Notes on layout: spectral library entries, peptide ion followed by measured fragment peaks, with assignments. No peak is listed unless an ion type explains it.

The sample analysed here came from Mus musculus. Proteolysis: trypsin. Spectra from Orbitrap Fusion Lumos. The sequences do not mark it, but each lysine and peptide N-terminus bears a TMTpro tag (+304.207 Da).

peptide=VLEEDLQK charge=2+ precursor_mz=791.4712
305.213 / 687 intact tag
376.287 / 410 a1
404.282 / 997 b1
451.319 / 999 y1
517.365 / 392 b2
579.377 / 370 y2
646.408 / 337 b3
692.461 / 419 y3
775.450 / 270 b4
807.487 / 197 y4
890.477 / 901 b5
936.529 / 204 y5
1003.564 / 333 b6
1065.571 / 193 y6
1131.618 / 310 b7
1178.656 / 367 y7
Match confidence: 0.99

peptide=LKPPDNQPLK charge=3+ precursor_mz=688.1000
305.214 / 428 intact tag
390.304 / 122 a1
418.298 / 369 b1
451.320 / 698 y1
552.241 / 152 PPDNQ internal
564.404 / 161 y2
661.456 / 999 y3
772.490 / 64 y4-17
822.604 / 64 a2
850.600 / 719 b2
903.559 / 192 y5
1115.637 / 137 y7
1159.732 / 445 b5
1195.669 / 103 y8-17
1212.690 / 720 y8
1273.775 / 200 b6
1401.834 / 355 b7
Match confidence: 0.99

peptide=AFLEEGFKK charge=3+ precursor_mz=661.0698
120.081 / 249 imm F
305.214 / 622 intact tag
348.256 / 247 a1
376.251 / 964 b1
451.319 / 999 y1
523.320 / 784 b2
636.403 / 471 b3
883.621 / 248 y2
894.488 / 532 b5
951.509 / 227 b6
1087.710 / 524 y4
1098.576 / 205 b7
1216.754 / 342 y5
1345.794 / 323 y6
1458.878 / 350 y7
1605.949 / 381 y8
Match confidence: 0.99

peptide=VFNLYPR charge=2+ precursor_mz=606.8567
120.080 / 84 imm F
136.075 / 504 imm Y
158.092 / 96 y1-17
175.118 / 258 y1
255.144 / 723 y2-17
262.118 / 163 FN internal
272.171 / 504 y2
305.214 / 213 intact tag
375.202 / 197 FNL internal
376.287 / 207 a1
404.282 / 463 b1
418.207 / 186 y3-17
435.234 / 192 y3
548.318 / 151 y4
551.350 / 226 b2
645.334 / 123 y5-17
662.360 / 91 y5
665.393 / 999 b3
750.481 / 207 a4
778.476 / 867 b4
809.428 / 345 y6
913.544 / 131 a5
941.539 / 296 b5
Match confidence: 0.99